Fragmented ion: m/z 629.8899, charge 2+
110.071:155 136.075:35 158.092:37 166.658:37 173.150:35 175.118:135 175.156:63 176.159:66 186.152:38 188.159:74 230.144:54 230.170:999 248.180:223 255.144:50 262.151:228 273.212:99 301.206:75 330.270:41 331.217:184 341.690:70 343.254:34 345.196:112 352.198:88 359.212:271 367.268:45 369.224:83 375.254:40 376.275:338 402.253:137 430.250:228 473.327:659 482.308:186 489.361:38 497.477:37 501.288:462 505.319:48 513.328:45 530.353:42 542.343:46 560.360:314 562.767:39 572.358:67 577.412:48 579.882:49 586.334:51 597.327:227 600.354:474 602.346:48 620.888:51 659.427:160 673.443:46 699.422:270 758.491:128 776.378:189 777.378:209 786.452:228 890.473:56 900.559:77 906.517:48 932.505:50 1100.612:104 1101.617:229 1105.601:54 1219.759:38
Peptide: (+229.16)-EAAVVSPK(+229.16)
Match probability: 0.99
PTMs: a TMT 6/10/11-plex tag on the N-terminus and a TMT 6/10/11-plex tag on K8
Theoretical neutral mass: 1257.7698 Da
Error: -3.6 ppm
Explained intensity: 56%
Bonds covered: 7 of 7
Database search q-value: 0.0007
Protein: Proline-rich protein 11 (Prr11, Q8BHE0)
Residues: 23-30
Fragment annotation:
mz,ion
230.170,whole tag
331.217,a1
359.212,b1
376.275,y1
402.253,a2
430.250,b2
473.327,y2
501.288,b3
542.343,y3-H2O
560.360,y3
572.358,a4
600.354,b4
620.888,parent-H2O 2+
659.427,y4
699.422,b5
758.491,y5
786.452,b6

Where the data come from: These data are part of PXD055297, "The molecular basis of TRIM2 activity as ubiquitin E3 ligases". Species listed for the study: Homo sapiens and Mus musculus. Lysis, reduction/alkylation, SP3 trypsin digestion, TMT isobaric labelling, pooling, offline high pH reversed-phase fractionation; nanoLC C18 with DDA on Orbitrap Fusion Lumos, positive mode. The sample: method: TMT isobaric labelling, high pH reversed-phase fractionation, nanoLC-MS/MS DDA; fraction: fraction 10. Protein digestion was performed with trypsin. Fragmented using HCD.